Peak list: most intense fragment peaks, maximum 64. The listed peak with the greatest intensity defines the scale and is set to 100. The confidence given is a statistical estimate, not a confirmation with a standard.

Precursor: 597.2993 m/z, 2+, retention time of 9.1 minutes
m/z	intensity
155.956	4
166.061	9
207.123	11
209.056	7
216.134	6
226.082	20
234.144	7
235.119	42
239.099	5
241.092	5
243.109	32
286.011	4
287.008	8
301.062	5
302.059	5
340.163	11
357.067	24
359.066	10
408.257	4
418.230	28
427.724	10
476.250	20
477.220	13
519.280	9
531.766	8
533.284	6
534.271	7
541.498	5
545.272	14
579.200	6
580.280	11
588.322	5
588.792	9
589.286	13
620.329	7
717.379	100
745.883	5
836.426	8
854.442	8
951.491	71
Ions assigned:
207.123	int PH-CO
216.134	y2-H2O
226.082	b2-NH3
234.144	y2
235.119	int PH
243.109	b2
340.163	b3
418.230	y4
427.724	y8²⁺
476.250	y9²⁺
477.220	b4
519.280	y5
531.766	y10-NH3²⁺
534.271	int PHPTT
588.792	precursor-NH3²⁺
620.329	y6
717.379	y7
836.426	y8-H2O
854.442	y8
951.491	y9
Rank 1: NQPHPTTPSSK
Certainty: 0.99
Alternative assignments: none close
Mods: none; Formula: C50H80N16O18; Theoretical neutral mass: 1192.5836 Da; Precursor error: +0.3 ppm; Intensity explained: 73%; Bonds covered: 7 of 10; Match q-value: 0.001; Protein match: 14 kDa proline-rich protein DC2.15-like (LOC104247326, A0A1U7YI39); Location: 36-46; Residues whose order the peaks leave open: N1-Q2, P8-S9, S10-K11

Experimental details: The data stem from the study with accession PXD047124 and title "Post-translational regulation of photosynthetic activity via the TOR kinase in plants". The sample was taken from Nicotiana benthamiana. Recorded for this sample: material: leaf; treatment: AZD-8055 (TOR inhibitor); dose: 10 µM. Proteins were cut into peptides with trypsin. Instrument: Q Exactive, HCD.